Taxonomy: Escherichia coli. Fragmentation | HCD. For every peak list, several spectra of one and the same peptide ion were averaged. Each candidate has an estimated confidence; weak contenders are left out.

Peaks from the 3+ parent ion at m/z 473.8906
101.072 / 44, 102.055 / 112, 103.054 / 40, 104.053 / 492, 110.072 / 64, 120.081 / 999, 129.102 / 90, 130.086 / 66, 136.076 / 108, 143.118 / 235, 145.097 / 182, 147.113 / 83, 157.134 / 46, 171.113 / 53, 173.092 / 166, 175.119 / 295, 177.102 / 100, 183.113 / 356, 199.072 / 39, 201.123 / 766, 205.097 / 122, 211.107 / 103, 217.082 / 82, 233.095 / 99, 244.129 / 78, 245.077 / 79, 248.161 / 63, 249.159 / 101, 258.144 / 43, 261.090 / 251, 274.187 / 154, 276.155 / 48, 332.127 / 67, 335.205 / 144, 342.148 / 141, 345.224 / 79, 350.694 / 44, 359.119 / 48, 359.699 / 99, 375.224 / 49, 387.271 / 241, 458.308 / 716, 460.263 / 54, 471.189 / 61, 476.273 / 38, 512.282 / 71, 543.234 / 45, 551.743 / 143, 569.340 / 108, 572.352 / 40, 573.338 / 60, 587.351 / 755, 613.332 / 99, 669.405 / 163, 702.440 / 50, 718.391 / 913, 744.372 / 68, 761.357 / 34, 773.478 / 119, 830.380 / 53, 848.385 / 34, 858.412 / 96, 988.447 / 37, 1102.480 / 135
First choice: FGIN(+0.98)ENMTHVEK (0.80); or FGINEN(+0.98)MTHVEK (0.15)
Positional isomers that this scan does not fully resolve.
From protein: Universal stress protein E (uspE, P0AAC0)
Organism: Escherichia coli
Annotation (top candidate):
mz,ion
102.055,immonium E
104.053,immonium M
110.072,immonium H
120.081,immonium F
129.102,y1-H2O
130.086,y1-NH3
147.113,y1
177.102,a2
205.097,b2
258.144,y2-H2O
276.155,y2
359.119,N(+0.98)EN internal
375.224,y3
512.282,y4
543.234,y9-NH3^2
551.743,y9^2
613.332,y5
744.372,y6
858.412,y7
1102.480,y9